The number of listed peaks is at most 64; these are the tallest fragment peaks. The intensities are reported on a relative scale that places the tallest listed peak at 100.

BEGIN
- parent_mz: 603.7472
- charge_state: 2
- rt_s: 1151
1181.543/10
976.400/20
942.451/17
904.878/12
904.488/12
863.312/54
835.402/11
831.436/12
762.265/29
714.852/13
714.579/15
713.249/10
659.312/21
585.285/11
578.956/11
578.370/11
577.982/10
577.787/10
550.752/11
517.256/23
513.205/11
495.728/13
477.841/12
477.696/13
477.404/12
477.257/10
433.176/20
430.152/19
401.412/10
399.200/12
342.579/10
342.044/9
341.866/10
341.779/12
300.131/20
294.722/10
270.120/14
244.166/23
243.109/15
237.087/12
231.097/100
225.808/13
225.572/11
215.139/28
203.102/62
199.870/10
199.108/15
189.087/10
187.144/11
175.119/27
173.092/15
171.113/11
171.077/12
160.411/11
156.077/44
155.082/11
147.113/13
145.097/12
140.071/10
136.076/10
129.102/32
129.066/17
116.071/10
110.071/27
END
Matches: {"TEITC[Carbamidomethyl]TAC[Carbamidomethyl]GGH": "firm, 99%"}
Calculated mass: 1205.4805 Da
Share of listed intensity explained: 33%
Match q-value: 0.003
Species: Phaffia rhodozyma
Termini: one end was not made by the enzyme
Labelled peaks: y1 at 156.077, y3 at 270.120, y4 at 430.152, y7 at 762.265, y8 at 863.312, y9 at 976.400, b2 at 231.097, a2 at 203.102, imm. H at 110.071

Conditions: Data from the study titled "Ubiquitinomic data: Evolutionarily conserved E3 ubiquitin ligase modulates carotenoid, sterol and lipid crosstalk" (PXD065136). Sample organism: Phaffia rhodozyma. The sample: strain: CBS 6938; material: cells; time: 12 h culture; extract: K-ε-GG ubiquitin remnant peptide enrichment. Cleavage enzyme: trypsin. Spectra from Q Exactive HF-X, fragmentation method HCD.